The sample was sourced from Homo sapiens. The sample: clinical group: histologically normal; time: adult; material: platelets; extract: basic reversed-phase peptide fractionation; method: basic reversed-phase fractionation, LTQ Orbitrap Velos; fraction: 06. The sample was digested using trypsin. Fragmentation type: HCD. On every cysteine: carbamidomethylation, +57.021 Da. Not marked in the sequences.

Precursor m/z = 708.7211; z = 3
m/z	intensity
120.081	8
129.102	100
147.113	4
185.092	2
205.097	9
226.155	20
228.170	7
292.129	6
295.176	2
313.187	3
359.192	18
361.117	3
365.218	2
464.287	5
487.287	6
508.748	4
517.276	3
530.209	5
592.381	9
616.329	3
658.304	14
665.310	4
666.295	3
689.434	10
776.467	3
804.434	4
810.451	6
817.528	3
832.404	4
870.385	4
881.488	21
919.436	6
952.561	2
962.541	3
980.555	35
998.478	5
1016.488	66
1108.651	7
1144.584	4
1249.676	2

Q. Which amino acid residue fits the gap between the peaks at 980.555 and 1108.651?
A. The residue matching the gap of 128.096 is lysine (K), residue mass 128.095.

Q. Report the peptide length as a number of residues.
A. It has 20 residues.

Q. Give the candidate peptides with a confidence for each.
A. FGSPKPPVAVKPSSEEKPDK (high)

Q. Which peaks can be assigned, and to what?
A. 147.113 -> y1, 359.192 -> y3, 487.287 -> y4, 616.329 -> y5, 832.404 -> y7, 919.436 -> y8, 1016.488 -> y9, 508.748 -> y9(2+), 1144.584 -> y10, 804.434 -> y15(2+), 205.097 -> b2, 292.129 -> b3, 517.276 -> b5, 810.451 -> b8, 881.488 -> b9, 980.555 -> b10, 1108.651 -> b11, 129.102 -> y1-H2O, 998.478 -> y9-H2O, 962.541 -> b10-H2O, 952.561 -> a10, 185.092 -> internal SP, 226.155 -> internal PK, 228.170 -> internal VK, 295.176 -> internal SPK-H2O, 313.187 -> internal SPK, 365.218 -> internal PPVA, 464.287 -> internal PPVAV, 530.209 -> internal PSSEE, 592.381 -> internal PPVAVK, 658.304 -> internal PSSEEK, 120.081 -> Imm-F